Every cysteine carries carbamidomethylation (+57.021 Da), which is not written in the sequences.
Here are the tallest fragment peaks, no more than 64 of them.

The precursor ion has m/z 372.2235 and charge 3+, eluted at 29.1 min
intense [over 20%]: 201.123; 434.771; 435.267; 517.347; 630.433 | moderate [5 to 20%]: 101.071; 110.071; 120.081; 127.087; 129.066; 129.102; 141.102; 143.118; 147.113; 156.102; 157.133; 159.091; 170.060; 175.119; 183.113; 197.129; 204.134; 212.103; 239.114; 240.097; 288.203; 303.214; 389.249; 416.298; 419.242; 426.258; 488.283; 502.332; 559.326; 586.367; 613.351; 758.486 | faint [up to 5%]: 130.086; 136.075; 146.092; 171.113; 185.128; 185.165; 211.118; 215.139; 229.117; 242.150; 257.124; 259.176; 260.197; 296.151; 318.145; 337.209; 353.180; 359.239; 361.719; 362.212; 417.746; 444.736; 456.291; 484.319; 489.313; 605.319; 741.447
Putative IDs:
- DIQQLTLRK: 0.99
Formula: C48H87N15O15
Mass error: -1.7 ppm
Intensity explained: 51%
Bonds covered: 7 of 8
From protein: Fatty acid synthase (FASN, F7DDN1)
Protein positions: 2261-2269
Taxon: Equus caballus
Residues the ladder does not order: D1-I2
What each peak is: 201.123 (a(2)) | 517.347 (y(4)) | 435.267 (y(7)-17(2+)) | 434.771 (y(7)-18(2+)) | 630.433 (y(5)) | 129.102 (y(1)-18) | 416.298 (y(3)) | 147.113 (y(1)) | 303.214 (y(2)) | 101.071 (imm. Q) | 197.129 (int. LT-18) | 758.486 (y(6)) | 130.086 (y(1)-17) | 229.117 (b(2)) | 215.139 (int. LT) | 257.124 (int. QQ) | 259.176 (y(4)(2+)) | 242.150 (int. IQ)

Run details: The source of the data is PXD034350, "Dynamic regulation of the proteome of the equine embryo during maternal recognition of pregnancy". Origin (species): Equus caballus. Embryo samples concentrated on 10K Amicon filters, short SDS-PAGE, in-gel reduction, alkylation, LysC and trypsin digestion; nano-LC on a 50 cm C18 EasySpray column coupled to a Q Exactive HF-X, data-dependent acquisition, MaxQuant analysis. Proteolysis was carried out with trypsin. Fragmentation was carried out by HCD.